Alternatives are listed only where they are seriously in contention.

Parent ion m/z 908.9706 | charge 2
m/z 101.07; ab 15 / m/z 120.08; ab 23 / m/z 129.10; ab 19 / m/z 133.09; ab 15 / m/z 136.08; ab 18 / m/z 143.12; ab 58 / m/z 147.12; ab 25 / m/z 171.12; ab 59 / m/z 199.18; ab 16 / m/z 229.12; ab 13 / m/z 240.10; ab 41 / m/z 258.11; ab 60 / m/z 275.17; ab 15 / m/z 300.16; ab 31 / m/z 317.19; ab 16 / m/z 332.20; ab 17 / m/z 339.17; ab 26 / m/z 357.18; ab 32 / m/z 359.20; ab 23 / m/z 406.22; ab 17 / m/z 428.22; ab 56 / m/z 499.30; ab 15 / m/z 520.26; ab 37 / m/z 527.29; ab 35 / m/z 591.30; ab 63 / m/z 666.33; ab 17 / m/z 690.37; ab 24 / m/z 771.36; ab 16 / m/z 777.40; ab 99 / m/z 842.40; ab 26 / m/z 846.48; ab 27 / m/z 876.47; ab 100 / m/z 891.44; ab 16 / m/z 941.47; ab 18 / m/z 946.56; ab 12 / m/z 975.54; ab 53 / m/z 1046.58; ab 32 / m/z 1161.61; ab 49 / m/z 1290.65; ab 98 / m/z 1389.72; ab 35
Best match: AVEQVEDAVVSVANMQK
Confidence in the match: confident, 99%
Monoisotopic mass: 1815.9037 Da | Cleavages seen: 15 of 16 | Neutral mass: 1815.927 Da | Residues the ladder does not order: A1-V2
Annotated peaks:
m/z 101.07; ab 15; ann Q immonium / m/z 120.08; ab 23; ann none / m/z 129.10; ab 19; ann y1-H2O+ / m/z 133.09; ab 15; ann none / m/z 136.08; ab 18; ann none / m/z 143.12; ab 58; ann a2+ / m/z 147.12; ab 25; ann y1+ / m/z 171.12; ab 59; ann b2+ / m/z 199.18; ab 16; ann none / m/z 229.12; ab 13; ann int. VE / m/z 240.10; ab 41; ann int. EQ-H2O / m/z 258.11; ab 60; ann int. EQ / m/z 275.17; ab 15; ann y2+ / m/z 300.16; ab 31; ann b3+ / m/z 317.19; ab 16; ann none / m/z 332.20; ab 17; ann none / m/z 339.17; ab 26; ann int. VEQ-H2O / m/z 357.18; ab 32; ann int. VEQ / m/z 359.20; ab 23; ann none / m/z 406.22; ab 17; ann y3+ / m/z 428.22; ab 56; ann b4+ / m/z 499.30; ab 15; ann a5+ / m/z 520.26; ab 37; ann y4+ / m/z 527.29; ab 35; ann b5+ / m/z 591.30; ab 63; ann y5+ / m/z 666.33; ab 17; ann none / m/z 690.37; ab 24; ann y6+ / m/z 771.36; ab 16; ann b7+ / m/z 777.40; ab 99; ann y7+ / m/z 842.40; ab 26; ann b8+ / m/z 846.48; ab 27; ann none / m/z 876.47; ab 100; ann y8+ / m/z 891.44; ab 16; ann none / m/z 941.47; ab 18; ann b9+ / m/z 946.56; ab 12; ann none / m/z 975.54; ab 53; ann y9+ / m/z 1046.58; ab 32; ann y10+ / m/z 1161.61; ab 49; ann y11+ / m/z 1290.65; ab 98; ann y12+ / m/z 1389.72; ab 35; ann y13+

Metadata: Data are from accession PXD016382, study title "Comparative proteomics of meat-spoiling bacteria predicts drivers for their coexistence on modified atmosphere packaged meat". Cleavage enzyme: trypsin. Data were collected with HCD fragmentation on Q Exactive HF-X.